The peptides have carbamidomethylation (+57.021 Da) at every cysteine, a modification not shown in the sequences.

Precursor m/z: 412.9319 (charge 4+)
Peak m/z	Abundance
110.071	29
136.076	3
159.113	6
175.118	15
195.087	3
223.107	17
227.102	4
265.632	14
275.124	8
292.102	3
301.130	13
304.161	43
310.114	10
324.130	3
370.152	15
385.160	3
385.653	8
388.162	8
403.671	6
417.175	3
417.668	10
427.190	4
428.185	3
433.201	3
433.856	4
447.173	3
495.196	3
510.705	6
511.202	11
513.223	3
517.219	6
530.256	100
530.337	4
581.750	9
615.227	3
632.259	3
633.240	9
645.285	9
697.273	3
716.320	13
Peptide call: VSYHHGN[Deamidated]HADPEER 0.99
Chemical formula: C69H97N23O25
Precursor mass error: -2.5 ppm
Intensity explained: 74%
Bond coverage: 11 of 13
From protein: Peroxisomal sarcosine oxidase (PIPOX, Q9P0Z9)
Location: 270-283
Protein's organism: Homo sapiens
Observed mass: 1647.698 Da
Residues whose order the peaks leave open: S2-Y3, G6-N7
Annotation: imm(H) 110.071; imm(Y) 136.076; a2 159.113; y1 175.118; internal-HG 195.087; internal-PE 227.102; y4²⁺ 265.632; internal-HH 275.124; internal-YH 301.130; y2 304.161; internal-HGN[Deamidated] 310.114; internal-N[Deamidated]HA 324.130; y10³⁺ 388.162; y7²⁺ 427.190; y3 433.201; y11³⁺ 433.856; internal-HHGN[Deamidated] 447.173; y9²⁺ 513.223; y13³⁺ 517.219; y4 530.256; y10²⁺ 581.750; y5 645.285; y6 716.320

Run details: The sample was taken from Homo sapiens. The sample was digested using trypsin. Frag. method: HCD.